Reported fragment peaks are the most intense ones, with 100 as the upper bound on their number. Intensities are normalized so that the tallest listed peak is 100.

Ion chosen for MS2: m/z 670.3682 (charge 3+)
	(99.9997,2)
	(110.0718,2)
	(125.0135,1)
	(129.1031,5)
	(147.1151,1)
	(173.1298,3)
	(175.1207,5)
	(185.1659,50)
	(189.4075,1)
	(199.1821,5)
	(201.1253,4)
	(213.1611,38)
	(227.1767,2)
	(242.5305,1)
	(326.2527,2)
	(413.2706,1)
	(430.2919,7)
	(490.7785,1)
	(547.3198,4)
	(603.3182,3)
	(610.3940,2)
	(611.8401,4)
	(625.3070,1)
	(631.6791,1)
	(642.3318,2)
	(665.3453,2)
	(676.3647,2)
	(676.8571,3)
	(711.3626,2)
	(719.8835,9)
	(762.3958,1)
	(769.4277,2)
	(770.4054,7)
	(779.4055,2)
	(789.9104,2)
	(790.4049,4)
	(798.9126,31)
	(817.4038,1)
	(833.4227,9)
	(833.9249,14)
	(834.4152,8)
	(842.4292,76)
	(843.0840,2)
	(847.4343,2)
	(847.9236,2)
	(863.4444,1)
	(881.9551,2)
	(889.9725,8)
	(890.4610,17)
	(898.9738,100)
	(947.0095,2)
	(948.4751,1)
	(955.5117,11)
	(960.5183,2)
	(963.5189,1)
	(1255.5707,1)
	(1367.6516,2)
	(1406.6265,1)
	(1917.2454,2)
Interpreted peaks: y1 +R = 175.12 | y3 +VR = 430.29 | y8²⁺ = 490.78 | y9²⁺ +L = 547.32 | y10²⁺ +E = 611.84 | y11²⁺ +E = 676.36 | y12²⁺ +S = 719.88 | y13²⁺ +T = 770.41 | y14²⁺ +G = 798.91 | y15²⁺ +S = 842.43 | y16²⁺ +L = 898.97 | y17²⁺ +L = 955.51 | b2 +VL = 213.16 | b15²⁺ = 790.40 | y3-NH3 = 413.27 | y5-NH3 = 665.35 | y6-NH3 = 779.41 | y8-NH3 = 963.52 | y10-NH3²⁺ = 603.32 | y12-NH3²⁺ = 711.36 | y14-H2O²⁺ = 789.91 | y15-H2O²⁺ = 833.42 | y15-NH3²⁺ = 833.92 | y16-H2O²⁺ = 889.97 | y16-NH3²⁺ = 890.46 | y17-NH3²⁺ = 947.01 | a2 = 185.17 | LS-CO internal = 173.13 | LL-CO internal = 199.18 | LS internal = 201.13 | LL internal = 227.18 | Imm-H = 110.07
Ranking:
1) VLLSGTSEELLANHDVRR: 0.99
Elemental formula: C85H145N27O29; Theoretical neutral mass: 2008.0702 Da; Error: +6.3 ppm; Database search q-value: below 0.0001; Protein match: Branched-chain amino acid ABC transporter ATP-binding protein (livF, A0A4P6HHA7); Residues: 213-230

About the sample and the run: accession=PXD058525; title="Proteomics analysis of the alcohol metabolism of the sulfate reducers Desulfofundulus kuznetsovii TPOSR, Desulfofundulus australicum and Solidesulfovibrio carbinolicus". Conditions of this sample: material: cells; genotype: wild type; treatment: electron donor: ethanol; dose: 20 mM; medium: sulfate basal medium with cobalt and vitamin B12; time: mid-exponential phase. The digesting enzyme was trypsin. How were the spectra acquired? On Orbitrap Exploris 480, using HCD.